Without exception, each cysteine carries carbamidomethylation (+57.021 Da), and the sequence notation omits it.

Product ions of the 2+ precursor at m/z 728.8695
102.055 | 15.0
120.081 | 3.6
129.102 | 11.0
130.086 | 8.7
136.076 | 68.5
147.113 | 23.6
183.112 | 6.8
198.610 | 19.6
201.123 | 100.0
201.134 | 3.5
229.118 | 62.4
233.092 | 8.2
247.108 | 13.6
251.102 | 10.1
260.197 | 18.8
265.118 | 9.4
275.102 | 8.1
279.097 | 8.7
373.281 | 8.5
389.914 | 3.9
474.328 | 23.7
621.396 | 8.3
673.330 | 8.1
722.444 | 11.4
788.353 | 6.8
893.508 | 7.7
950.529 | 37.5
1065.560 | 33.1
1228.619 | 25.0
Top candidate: VEYDGGNTFTILK 99%
Mods: none
Matched intensity: 85%
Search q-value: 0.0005
Peptide ends: one end was not made by the enzyme
Marked peaks: 102.055 = imm. E; 120.081 = imm. F; 129.102 = y1-H2O; 130.086 = y1-NH3; 136.076 = imm. Y; 147.113 = y1; 201.123 = a2; 229.118 = b2; 251.102 = YD-CO internal; 260.197 = y2; 279.097 = YD internal; 373.281 = y3; 474.328 = y4; 621.396 = y5; 722.444 = y6; 893.508 = y8; 950.529 = y9; 1065.560 = y10; 1228.619 = y11

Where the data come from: The sample is from Rattus norvegicus. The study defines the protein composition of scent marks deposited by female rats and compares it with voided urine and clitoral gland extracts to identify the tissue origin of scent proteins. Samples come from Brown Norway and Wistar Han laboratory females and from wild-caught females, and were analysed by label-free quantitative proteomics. Sample conditions: method: nanoLC-MS/MS, data-dependent acquisition, label-free. Enzyme used for proteolysis: trypsin.